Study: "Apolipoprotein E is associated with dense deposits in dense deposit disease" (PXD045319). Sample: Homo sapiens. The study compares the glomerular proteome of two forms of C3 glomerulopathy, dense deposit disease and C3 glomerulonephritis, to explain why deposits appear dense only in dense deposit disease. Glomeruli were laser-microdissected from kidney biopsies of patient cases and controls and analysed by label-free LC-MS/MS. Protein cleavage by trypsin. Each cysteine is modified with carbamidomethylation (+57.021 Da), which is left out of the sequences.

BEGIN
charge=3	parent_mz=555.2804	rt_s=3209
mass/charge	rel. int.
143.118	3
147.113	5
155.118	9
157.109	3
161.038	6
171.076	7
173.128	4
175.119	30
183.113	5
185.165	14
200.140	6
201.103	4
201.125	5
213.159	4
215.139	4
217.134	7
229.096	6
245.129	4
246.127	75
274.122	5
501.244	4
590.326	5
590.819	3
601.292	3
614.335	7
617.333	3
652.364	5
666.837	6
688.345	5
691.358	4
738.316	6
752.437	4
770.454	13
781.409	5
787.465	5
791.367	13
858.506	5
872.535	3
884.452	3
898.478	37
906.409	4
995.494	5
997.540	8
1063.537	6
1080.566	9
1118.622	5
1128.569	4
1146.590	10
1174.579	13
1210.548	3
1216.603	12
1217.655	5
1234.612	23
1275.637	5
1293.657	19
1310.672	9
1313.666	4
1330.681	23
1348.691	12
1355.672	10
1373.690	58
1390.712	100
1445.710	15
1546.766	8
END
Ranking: {"CLPFFNDRPWRR": "90%"}
PTMs: only the fixed ones | Elemental formula: C76H110N24O17S | Calculated monoisotopic mass: 1662.8201 Da | Share of listed intensity explained: 46% | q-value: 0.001 | Protein match: Laminin subunit gamma-1 (LAMC1, P11047)
Fragment matches:
157.109	y1-H2O
175.119	y1
217.134	internal PF-CO
245.129	internal PF
246.127	a2
274.122	b2
770.454	y5
1146.590	y8
1275.637	y9-H2O
1293.657	y9
1373.690	y10-NH3
1390.712	y10